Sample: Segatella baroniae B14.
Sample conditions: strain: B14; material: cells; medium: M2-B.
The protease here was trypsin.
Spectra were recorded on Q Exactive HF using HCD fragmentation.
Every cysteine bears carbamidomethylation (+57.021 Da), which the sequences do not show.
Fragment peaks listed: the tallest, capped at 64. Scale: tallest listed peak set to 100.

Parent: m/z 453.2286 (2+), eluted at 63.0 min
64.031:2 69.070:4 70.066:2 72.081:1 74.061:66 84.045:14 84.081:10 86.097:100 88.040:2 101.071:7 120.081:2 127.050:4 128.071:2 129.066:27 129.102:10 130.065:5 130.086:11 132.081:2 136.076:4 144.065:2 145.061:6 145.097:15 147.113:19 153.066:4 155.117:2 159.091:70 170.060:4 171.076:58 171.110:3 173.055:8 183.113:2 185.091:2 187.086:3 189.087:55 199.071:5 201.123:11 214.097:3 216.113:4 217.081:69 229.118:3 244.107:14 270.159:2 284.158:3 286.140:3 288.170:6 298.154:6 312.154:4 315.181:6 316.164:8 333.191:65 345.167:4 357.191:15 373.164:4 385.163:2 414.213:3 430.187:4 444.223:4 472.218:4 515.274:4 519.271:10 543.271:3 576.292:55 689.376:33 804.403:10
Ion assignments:
mz,ion
74.06,a1
84.08,imm. K-NH3
86.10,imm. L/I
88.04,imm. D
129.10,y1-H2O
130.09,y1-NH3
147.11,y1
159.09,imm. W
189.09,a2
199.07,b2-H2O
201.12,int(DI-CO)
216.11,int(GW-CO)
217.08,b2
229.12,int(DI)
244.11,int(GW)
286.14,int(DIG)
312.15,b3-H2O
315.18,y2-H2O
316.16,y2-NH3
333.19,y2
357.19,int(IGW)
373.16,int(WW)
430.19,int(GWW)
444.22,precursor-H2O^2+
472.22,int(DIGW)
519.27,y3
543.27,int(IGWW)
576.29,y4
689.38,y5
804.40,y6
Top hit: TDIGWWK
Match confidence: very high
Modified residues: none | Molecular formula: C44H60N10O11 | Precursor mass error: -1.8 ppm | Taxon: Segatella baroniae | Measured neutral mass: 904.443 Da | Residues the ladder does not order: none